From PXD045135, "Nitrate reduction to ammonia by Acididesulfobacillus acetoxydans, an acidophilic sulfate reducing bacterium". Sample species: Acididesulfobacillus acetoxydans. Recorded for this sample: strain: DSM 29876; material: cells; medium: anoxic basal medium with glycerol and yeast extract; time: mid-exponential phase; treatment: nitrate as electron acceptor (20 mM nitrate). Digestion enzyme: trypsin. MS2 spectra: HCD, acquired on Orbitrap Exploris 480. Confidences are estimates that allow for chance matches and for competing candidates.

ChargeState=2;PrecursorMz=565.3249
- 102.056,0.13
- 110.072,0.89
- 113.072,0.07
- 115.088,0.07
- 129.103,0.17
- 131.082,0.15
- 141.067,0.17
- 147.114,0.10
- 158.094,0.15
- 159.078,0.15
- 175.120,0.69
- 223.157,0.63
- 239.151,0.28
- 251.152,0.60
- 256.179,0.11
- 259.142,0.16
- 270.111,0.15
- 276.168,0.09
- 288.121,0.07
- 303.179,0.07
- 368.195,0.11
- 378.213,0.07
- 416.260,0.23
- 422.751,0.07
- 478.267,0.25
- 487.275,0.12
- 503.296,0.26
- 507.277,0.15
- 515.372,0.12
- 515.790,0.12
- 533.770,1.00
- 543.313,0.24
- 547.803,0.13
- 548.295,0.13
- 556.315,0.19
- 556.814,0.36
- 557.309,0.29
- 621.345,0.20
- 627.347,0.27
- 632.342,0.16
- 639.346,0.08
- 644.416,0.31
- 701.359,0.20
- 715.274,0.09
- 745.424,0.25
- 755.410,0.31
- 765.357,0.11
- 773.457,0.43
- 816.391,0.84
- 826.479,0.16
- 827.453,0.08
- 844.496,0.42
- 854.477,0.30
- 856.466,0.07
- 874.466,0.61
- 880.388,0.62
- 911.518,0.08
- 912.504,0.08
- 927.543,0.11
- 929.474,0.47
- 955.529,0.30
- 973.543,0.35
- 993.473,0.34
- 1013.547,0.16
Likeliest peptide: VREIEQVTR (almost certain, 99%)
Elemental formula: C47H84N16O16
Intensity explained: 35%
Cleavages seen: 8 of 8
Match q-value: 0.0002
Protein's organism: Acididesulfobacillus acetoxydans
Residues the ladder does not order: none
Peak annotations:
175.120	y1
874.466	y7
556.814	precursor-NH3^2+
755.410	b6
854.477	b7
955.529	b8
239.151	b2-NH3
627.347	b5
503.296	y4
745.424	y6
478.267	b8^2+
556.315	precursor-H2O^2+
632.342	y5
259.142	y2-NH3
1013.547	y8-NH3
826.479	a7
158.094	y1-NH3
507.277	y8-NH3^2+
102.056	imm(E)
515.790	y8^2+
256.179	b2
368.195	b3-NH3
276.168	y2
856.466	y7-H2O
378.213	b6^2+
Further peaks fit a co-eluting peptide: GTEAEEVIRK [z=2] - y1 147.114, b2 159.078, b3 288.121, y4 515.372, y5 644.416, y6 773.457, y7 844.496, y8 973.543